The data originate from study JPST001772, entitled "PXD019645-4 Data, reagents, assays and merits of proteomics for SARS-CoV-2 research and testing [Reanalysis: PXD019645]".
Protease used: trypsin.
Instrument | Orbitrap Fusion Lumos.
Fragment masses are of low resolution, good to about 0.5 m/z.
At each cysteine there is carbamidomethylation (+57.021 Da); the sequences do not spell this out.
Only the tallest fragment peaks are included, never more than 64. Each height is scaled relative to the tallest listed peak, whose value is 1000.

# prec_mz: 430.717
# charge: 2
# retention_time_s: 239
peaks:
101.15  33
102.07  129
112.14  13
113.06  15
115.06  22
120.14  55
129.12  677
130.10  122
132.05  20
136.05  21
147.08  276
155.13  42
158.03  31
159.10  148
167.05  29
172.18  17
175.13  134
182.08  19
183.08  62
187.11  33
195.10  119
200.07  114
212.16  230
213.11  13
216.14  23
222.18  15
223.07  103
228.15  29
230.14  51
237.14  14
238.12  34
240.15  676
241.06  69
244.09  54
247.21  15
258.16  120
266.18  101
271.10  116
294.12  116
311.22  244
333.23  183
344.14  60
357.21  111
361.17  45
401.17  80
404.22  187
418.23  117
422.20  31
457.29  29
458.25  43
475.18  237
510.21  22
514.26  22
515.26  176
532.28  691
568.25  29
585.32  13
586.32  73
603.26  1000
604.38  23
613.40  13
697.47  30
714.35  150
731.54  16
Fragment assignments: y_1 +K (147.08), y_2 +W (333.23), y_3 +A (404.22), y_4 +Q (532.28), y_5 +A (603.26), b_2 +EQ (258.16), b_4 +AQ (457.29), b_6 +AW (714.35), y_1-H2O (129.12), y_4-H2O (514.26), y_4-NH3 (515.26), y_5-NH3 (586.32), b_2-H2O (240.15), b_3-H2O (311.22), b_5-H2O (510.21), a_1 (102.07), a_2 (230.14), immonium W (159.10), y_5 13C (604.38)
Top candidate: EQAQAWK
Certainty: 99%
Modifications: none
Chemical formula: C38H57N11O12
Theoretical neutral mass: 859.4188 Da
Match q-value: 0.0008
Order not fixed by the main ion series: E1-Q2